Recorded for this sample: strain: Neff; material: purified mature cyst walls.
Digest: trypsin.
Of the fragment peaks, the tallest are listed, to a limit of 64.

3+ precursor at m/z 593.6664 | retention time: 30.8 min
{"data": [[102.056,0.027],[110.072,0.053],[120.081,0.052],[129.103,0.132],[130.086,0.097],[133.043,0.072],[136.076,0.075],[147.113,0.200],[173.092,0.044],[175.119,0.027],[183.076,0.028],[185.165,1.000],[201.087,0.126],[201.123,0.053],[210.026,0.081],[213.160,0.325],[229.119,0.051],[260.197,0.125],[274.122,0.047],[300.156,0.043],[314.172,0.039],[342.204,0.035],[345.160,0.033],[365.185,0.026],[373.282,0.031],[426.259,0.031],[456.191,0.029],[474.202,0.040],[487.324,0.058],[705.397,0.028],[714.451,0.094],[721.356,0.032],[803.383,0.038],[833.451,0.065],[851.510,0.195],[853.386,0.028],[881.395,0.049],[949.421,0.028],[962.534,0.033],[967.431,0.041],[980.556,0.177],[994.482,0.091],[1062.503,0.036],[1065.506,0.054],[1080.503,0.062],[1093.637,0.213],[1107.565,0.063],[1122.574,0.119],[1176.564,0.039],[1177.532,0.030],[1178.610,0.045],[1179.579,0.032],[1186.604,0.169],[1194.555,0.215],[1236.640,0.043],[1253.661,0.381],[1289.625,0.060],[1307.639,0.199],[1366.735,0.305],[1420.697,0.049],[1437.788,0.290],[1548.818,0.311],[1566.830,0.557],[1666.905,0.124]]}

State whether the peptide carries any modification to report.
Yes - carbamidomethylation on C6.

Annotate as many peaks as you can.
- E immonium, 102.056
- H immonium, 110.072
- y1-H2O, 129.103
- y1-NH3, 130.086
- C(cam) immonium, 133.043
- y1, 147.113
- int(EA-CO), 173.092
- int(EA-H2O), 183.076
- a2, 185.165
- int(EA), 201.087
- int(VE-CO), 201.123
- b2, 213.160
- int(VE), 229.119
- y2, 260.197
- int(LC(+57.02)), 274.122
- int(VEA), 300.156
- int(EAL), 314.172
- b3, 342.204
- int(ALC(+57.02)), 345.160
- y3, 373.282
- y7^2+, 426.259
- int(EALC(+57.02)), 474.202
- y4, 487.324
- y6, 714.451
- y14^2+, 833.451
- y7, 851.510
- y8-H2O, 962.534
- y8, 980.556
- y9, 1093.637
- b10, 1179.579
- y10-NH3, 1236.640
- y10, 1253.661
- y12, 1437.788
- y13-H2O, 1548.818
- y13, 1566.830

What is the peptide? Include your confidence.
  LVEALC(+57.02)LEHNINLIK, probability 99%

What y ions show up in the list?
y1, y2, y3, y4, y6, y7, y8, y9, y10, y12, y13 and y14.

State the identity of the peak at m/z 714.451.
Ion: y6. m/z: 714.451. Corresponds to the last 6 residues (NINLIK), charge 1+.

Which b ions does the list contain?
b2, b3 and b10.